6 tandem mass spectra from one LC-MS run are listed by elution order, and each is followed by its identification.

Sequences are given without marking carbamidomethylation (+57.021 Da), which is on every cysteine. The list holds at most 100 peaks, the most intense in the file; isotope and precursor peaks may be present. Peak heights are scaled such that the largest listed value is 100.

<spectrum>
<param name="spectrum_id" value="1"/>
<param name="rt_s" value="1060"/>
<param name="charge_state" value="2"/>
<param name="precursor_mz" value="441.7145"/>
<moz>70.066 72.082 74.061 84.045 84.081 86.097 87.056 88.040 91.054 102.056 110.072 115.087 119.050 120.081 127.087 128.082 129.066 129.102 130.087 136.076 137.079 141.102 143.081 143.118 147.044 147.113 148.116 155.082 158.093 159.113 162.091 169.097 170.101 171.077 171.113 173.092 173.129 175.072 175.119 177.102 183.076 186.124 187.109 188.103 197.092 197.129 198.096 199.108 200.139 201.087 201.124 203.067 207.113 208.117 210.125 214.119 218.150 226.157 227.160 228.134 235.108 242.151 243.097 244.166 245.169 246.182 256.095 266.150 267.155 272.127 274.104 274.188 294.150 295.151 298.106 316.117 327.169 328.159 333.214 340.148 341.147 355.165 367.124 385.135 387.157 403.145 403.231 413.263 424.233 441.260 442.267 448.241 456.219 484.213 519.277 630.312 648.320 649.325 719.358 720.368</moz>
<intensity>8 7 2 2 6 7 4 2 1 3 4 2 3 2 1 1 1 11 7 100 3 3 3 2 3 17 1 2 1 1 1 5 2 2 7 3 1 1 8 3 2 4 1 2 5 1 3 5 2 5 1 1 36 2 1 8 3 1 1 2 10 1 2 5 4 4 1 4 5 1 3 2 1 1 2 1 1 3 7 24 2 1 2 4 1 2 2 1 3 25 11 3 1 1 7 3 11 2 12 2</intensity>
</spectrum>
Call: YAEADSVK
Chance of being right: 0.99
Competing matches: none
Formula: C38H59N9O15
Backbone bonds with an ion: 7 of 7
Observed mass: 881.414 Da
Marked peaks:
- 72.08: imm V
- 84.05: imm E-H2O
- 84.08: imm K-NH3
- 88.04: imm D
- 102.06: imm E
- 129.10: y1-H2O+
- 130.09: y1-NH3+
- 136.08: imm Y
- 137.08: imm Y 13C
- 147.11: y1+
- 148.12: y1+ 13C
- 159.11: internal SV-CO
- 169.10: internal SV-H2O
- 173.09: internal AE-CO
- 175.07: internal DS-CO
- 183.08: internal AE-H2O
- 187.11: internal SV
- 201.09: internal AE
- 203.07: internal DS
- 207.11: a2+
- 208.12: a2+ 13C
- 235.11: b2+
- 246.18: y2+
- 256.10: internal ADS-H2O
- 272.13: internal AEA
- 274.10: internal ADS
- 333.21: y3+
- 403.15: internal EADS
- 448.24: y4+
- 519.28: y5+
- 630.31: y6-H2O+
- 648.32: y6+
- 649.33: y6+ 13C
- 719.36: y7+

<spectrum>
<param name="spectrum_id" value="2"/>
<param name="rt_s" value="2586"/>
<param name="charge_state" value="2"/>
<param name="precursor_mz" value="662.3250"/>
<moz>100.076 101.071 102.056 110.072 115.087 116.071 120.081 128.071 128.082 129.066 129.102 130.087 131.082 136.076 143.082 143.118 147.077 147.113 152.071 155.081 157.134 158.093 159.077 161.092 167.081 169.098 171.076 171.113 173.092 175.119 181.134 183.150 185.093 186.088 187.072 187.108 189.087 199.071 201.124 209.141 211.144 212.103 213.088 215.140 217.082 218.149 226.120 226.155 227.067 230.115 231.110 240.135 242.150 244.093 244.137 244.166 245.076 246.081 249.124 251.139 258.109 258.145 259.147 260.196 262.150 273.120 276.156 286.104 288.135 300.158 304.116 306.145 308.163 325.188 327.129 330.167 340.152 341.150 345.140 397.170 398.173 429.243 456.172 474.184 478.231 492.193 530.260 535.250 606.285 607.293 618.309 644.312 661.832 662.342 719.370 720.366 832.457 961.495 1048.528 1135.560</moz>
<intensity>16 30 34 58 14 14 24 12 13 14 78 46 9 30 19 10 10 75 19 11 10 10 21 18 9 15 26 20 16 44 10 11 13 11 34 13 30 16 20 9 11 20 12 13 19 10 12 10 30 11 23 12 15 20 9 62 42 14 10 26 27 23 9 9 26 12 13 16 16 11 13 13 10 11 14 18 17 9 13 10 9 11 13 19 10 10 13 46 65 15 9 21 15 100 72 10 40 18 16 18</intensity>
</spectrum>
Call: STSSEIIAGSESR
Chance of being right: 0.99
Competing matches: none
Formula: C52H90N16O24
Backbone bonds with an ion: 10 of 12
Observed mass: 1322.635 Da
Marked peaks:
- 102.06: imm E
- 158.09: y1-NH3+
- 161.09: a2+
- 171.08: b2-H2O+
- 175.12: y1+
- 189.09: b2+
- 242.15: internal IAG
- 244.14: y2-H2O+
- 258.11: b3-H2O+
- 262.15: y2+
- 286.10: internal SSE-H2O
- 304.12: internal SSE
- 330.17: internal SEI
- 345.14: b4-H2O+
- 474.18: b5-H2O+
- 478.23: y4+
- 492.19: b5+
- 535.25: y5+
- 606.29: y6+
- 607.29: y6+ 13C
- 719.37: y7+
- 832.46: y8+
- 961.50: y9+
- 1048.53: y10+
- 1135.56: y11+

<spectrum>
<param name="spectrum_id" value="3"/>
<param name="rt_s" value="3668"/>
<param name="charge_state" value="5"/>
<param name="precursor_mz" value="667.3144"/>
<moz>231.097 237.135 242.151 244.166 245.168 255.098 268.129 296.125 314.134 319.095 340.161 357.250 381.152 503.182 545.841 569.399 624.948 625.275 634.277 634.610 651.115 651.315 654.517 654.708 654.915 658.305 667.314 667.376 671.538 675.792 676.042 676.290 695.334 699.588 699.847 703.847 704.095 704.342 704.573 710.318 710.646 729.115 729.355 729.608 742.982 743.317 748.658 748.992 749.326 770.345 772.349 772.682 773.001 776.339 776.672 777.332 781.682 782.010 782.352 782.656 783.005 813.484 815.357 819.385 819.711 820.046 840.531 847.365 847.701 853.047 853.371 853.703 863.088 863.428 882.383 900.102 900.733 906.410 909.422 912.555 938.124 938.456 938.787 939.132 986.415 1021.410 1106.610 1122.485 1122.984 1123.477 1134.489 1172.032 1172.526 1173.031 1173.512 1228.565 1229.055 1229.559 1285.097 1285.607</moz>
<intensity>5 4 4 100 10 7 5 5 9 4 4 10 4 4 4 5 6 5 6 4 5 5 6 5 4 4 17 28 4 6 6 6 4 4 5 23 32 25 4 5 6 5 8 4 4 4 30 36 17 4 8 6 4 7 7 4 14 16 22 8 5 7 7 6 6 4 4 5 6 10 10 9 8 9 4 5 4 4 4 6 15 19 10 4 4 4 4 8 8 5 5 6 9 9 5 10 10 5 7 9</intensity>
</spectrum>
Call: (+42.01)-M(+15.99)ETTPQNEHNEHQQQQHAGHVEDVLLPK
Chance of being right: 0.90
Competing matches: none
Formula: C139H214N44O50S
Backbone bonds with an ion: 9 of 27
Observed mass: 3331.536 Da
Marked peaks:
- 244.17: y2+
- 245.17: y2+ 13C
- 255.10: b2-CH4SO+
- 319.10: b2+
- 340.16: internal PQN
- 357.25: y3+
- 381.15: internal NEH
- 503.18: b4-H2O+
- 569.40: y5+
- 654.52: precursor-CH4SO^5
- 667.31: precursor^5
- 742.98: b18+++
- 743.32: b18+++ 13C
- 813.48: y7+
- 863.09: y22+++
- 863.43: y22+++ 13C
- 912.56: y8+
- 938.12: y24+++
- 938.46: y24+++ 13C
- 938.79: y24+++ 13C2
- 1106.61: y10+
- 1228.57: y21-NH3++
- 1285.10: y22-H2O++
- 1285.61: y22-H2O++ 13C

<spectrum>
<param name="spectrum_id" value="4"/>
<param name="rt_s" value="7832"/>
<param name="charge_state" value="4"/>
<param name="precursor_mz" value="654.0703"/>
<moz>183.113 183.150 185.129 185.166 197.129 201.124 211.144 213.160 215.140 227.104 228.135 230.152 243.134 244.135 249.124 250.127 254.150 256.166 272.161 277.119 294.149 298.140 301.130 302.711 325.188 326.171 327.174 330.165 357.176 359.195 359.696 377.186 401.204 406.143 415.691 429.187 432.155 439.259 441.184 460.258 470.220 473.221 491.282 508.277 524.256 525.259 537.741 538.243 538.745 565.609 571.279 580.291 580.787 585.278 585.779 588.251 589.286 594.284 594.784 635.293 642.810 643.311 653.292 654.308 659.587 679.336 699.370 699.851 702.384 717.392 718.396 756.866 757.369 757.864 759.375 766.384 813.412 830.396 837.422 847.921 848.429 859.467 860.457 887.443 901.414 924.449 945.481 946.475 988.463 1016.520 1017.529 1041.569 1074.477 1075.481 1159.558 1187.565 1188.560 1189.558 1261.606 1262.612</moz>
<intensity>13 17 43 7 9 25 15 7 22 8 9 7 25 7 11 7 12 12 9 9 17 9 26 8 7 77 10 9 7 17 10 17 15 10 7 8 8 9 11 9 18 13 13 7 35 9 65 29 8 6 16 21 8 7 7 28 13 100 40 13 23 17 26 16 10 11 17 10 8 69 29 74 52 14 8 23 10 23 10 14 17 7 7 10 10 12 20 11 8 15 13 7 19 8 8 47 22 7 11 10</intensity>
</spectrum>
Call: YHQHLHEELPLDLSALEFM(+15.99)M(+15.99)K
Chance of being right: 0.99
Competing matches: none
Formula: C117H177N29O35S2
Backbone bonds with an ion: 14 of 20
Observed mass: 2612.252 Da
Marked peaks:
- 230.15: y2-CH4SO+
- 254.15: internal LSA-H2O
- 272.16: internal LSA
- 277.12: y2-NH3+
- 294.15: y2+
- 301.13: b2+
- 326.17: internal PLD
- 327.17: internal PLD 13C
- 377.19: y3-CH4SO+
- 401.20: internal SALE
- 415.69: y6++
- 429.19: b3+
- 439.26: internal LPLD
- 441.18: y3+
- 473.22: b7++
- 524.26: y4-CH4SO+
- 525.26: y4-CH4SO+ 13C
- 537.74: b8++
- 538.24: b8++ 13C
- 538.75: b8++ 13C2
- 585.28: b9-H2O++
- 585.78: b9-NH3++
- 588.25: y4+
- 594.28: b9++
- 594.78: b9++ 13C
- 642.81: b10++
- 643.31: b10++ 13C
- 679.34: b5+
- 756.87: b12++
- 757.37: b12++ 13C
- 757.86: b12++ 13C2
- 766.38: y6-CH4SO+
- 813.41: b13++
- 837.42: y7-CH4SO+
- 847.92: b14-H2O++
- 848.43: b14-H2O++ 13C
- 901.41: y7+
- 924.45: y8-CH4SO+
- 988.46: y8+
- 1074.48: b8+
- 1075.48: b8+ 13C
- 1187.57: b9+
- 1188.56: b9+ 13C
- 1189.56: b9+ 13C2

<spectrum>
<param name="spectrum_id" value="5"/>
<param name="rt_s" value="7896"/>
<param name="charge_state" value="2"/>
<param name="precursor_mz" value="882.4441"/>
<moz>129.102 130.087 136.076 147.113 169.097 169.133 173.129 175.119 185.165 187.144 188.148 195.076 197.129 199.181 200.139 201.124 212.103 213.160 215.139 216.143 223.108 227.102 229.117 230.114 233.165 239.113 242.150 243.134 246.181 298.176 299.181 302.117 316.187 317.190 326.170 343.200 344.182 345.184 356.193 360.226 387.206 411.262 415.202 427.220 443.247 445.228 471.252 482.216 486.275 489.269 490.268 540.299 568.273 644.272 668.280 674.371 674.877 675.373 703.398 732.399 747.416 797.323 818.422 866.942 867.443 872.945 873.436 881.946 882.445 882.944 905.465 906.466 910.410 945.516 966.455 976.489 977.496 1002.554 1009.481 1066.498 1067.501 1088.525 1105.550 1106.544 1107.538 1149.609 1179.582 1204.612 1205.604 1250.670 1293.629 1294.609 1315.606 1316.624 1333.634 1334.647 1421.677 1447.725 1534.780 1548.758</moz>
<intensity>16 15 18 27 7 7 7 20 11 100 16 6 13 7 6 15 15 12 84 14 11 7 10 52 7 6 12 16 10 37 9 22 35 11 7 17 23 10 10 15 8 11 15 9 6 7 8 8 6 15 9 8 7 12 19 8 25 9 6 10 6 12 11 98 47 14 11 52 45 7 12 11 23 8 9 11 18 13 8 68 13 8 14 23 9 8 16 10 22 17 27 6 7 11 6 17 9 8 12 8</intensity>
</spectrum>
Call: TQLQNIGVLEGEFCR
Chance of being right: 0.99
Competing matches: none
Formula: C75H122N22O25S
Backbone bonds with an ion: 11 of 14
Observed mass: 1762.874 Da
Marked peaks:
- 175.12: y1+
- 212.10: b2-H2O+
- 230.11: b2+
- 326.17: b3-NH3+
- 343.20: b3+
- 356.19: internal LQN
- 471.25: b4+
- 482.22: y3+
- 568.27: b5-NH3+
- 668.28: y5+
- 797.32: y6+
- 882.45: precursor++
- 882.94: precursor++ 13C
- 910.41: y7+
- 1009.48: y8+
- 1066.50: y9+
- 1067.50: y9+ 13C
- 1179.58: y10+
- 1293.63: y11+
- 1421.68: y12+
- 1534.78: y13+
Apparently also in the isolation window: TITLEVEASDTIENVK (2+), giving y1+ 147.11, b2+ 215.14, y2+ 246.18, b3+ 316.19, y3+ 360.23, y4+ 489.27, y6+ 703.40, y7+ 818.42, y9+ 976.49, y11+ 1204.61

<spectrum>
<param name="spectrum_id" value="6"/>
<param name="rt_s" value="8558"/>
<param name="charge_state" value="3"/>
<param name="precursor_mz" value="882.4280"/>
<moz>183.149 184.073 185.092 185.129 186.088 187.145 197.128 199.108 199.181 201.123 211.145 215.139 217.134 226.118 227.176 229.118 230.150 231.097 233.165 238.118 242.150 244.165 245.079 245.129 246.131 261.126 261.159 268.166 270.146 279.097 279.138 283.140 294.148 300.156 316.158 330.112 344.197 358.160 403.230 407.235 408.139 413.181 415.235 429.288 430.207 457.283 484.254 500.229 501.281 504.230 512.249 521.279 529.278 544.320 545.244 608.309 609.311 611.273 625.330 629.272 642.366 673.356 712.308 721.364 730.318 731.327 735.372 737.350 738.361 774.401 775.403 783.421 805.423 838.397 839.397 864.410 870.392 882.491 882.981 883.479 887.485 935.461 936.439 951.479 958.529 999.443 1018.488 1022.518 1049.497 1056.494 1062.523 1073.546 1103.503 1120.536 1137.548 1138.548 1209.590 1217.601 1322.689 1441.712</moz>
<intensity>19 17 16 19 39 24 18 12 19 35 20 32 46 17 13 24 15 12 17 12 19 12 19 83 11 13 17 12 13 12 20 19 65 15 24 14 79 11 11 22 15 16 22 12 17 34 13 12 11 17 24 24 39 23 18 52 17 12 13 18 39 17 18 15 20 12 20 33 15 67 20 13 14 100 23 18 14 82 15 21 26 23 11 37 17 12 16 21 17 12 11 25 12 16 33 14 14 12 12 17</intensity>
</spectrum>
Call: NAPFVIYDEATSSLDAITESNIM(+15.99)K
Chance of being right: 0.99
Competing matches: none
Formula: C115H181N27O42S
Backbone bonds with an ion: 17 of 23
Observed mass: 2644.262 Da
Marked peaks:
- 186.09: b2+
- 230.15: y2-CH4SO+
- 283.14: b3+
- 294.15: y2+
- 300.16: internal LDA
- 344.20: internal PFV
- 407.24: y3+
- 408.14: internal YDE
- 413.18: b4-NH3+
- 415.24: internal APFV
- 430.21: b4+
- 457.28: internal PFVI
- 501.28: a5+
- 512.25: b5-NH3+
- 521.28: y4+
- 529.28: b5+
- 608.31: y5+
- 609.31: y5+ 13C
- 625.33: b6-NH3+
- 642.37: b6+
- 673.36: y6-CH4SO+
- 735.37: internal PFVIYD
- 737.35: y6+
- 774.40: y7-CH4SO+
- 775.40: y7-CH4SO+ 13C
- 805.42: b7+
- 838.40: y7+
- 839.40: y7+ 13C
- 887.49: y8-CH4SO+
- 951.48: y8+
- 1022.52: y9+
- 1049.50: b9+
- 1073.55: y10-CH4SO+
- 1103.50: b10-NH3+
- 1120.54: b10+
- 1137.55: y10+
- 1138.55: y10+ 13C

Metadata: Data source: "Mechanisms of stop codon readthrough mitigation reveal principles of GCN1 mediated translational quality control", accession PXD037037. The study's record names Caenorhabditis elegans and Homo sapiens. Peptides were generated by digestion with trypsin. Mass spectrometer: Q Exactive HF. Fragmentation method: HCD.